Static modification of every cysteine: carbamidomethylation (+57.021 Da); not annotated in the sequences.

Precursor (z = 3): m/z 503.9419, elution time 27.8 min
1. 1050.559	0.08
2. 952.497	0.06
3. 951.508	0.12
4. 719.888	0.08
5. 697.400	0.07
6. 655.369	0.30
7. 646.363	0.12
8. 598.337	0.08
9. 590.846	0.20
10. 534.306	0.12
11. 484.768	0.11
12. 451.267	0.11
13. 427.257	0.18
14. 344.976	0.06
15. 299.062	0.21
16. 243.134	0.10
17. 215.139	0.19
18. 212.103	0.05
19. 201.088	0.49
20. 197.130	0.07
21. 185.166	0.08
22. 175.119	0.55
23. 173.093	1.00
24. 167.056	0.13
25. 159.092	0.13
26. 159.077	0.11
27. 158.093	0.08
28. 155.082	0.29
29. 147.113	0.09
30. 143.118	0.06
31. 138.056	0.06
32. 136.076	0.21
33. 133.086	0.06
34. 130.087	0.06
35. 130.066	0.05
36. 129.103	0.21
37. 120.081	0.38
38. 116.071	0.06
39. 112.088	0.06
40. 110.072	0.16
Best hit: AEELVDRVFYIR (99%)
Theoretical neutral mass: 1508.7987 Da | Precursor error: +3.4 ppm | Bonds covered: 10 of 11 | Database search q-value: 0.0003 | Measured neutral mass: 1508.804 Da | Order not fixed by the main ion series: Y10-I11
Peak assignments:
- 112.088: imm R-17
- 120.081: imm F
- 136.076: imm Y
- 158.093: y1-17
- 173.093: a2
- 175.119: y1
- 201.088: b2
- 215.139: EL-28 internal
- 243.134: EL internal
- 427.257: y6^2
- 451.267: y3
- 484.768: y7^2
- 534.306: y8^2
- 590.846: y9^2
- 598.337: y4
- 646.363: y10-18^2
- 655.369: y10^2
- 697.400: y5
- 719.888: y11^2
- 951.508: y7-17

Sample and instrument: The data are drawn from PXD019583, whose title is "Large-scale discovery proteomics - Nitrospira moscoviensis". The origin of the sample is Nitrospira moscoviensis. Sample details: strain: M-1; genome: NZ_CP011801.1; material: cells; medium: NOB mineral salts medium with nitrite; setting: membrane bioreactor, steady state; extract: membrane protein fraction (DDM solubilised). The protein sample was treated with trypsin for digestion. Measured on Q Exactive.